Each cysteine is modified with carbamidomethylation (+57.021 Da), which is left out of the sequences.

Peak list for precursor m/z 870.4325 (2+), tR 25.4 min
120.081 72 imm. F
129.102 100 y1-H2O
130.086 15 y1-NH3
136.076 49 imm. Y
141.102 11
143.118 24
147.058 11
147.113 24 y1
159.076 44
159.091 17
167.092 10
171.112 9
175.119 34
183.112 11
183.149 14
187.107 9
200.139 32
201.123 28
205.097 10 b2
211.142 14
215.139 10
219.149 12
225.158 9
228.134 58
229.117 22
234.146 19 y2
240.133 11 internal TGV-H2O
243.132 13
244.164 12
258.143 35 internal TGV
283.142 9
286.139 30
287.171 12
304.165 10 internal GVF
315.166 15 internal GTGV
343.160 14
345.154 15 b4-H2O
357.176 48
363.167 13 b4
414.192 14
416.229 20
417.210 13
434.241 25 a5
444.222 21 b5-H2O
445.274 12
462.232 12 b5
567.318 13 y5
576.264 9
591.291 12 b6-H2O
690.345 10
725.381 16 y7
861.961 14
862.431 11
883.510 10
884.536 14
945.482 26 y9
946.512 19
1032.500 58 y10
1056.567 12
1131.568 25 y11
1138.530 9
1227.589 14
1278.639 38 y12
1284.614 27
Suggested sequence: FGTGVFVSGYSASFVSK (99%)
Molecular formula: C82H118N18O24; Theoretical neutral mass: 1738.8566 Da; Error: -3.6 ppm; Cleavages seen: 10 of 16; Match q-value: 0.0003; Precursor neutral mass: 1738.850 Da

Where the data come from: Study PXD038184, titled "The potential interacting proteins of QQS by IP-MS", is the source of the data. The sample under study is from Arabidopsis thaliana. Sample conditions: material: anthers; time: flower stage 12-15; extract: immunoprecipitate. Digestion of the proteins employed trypsin. Tandem mass spectra were obtained on LTQ by means of HCD fragmentation.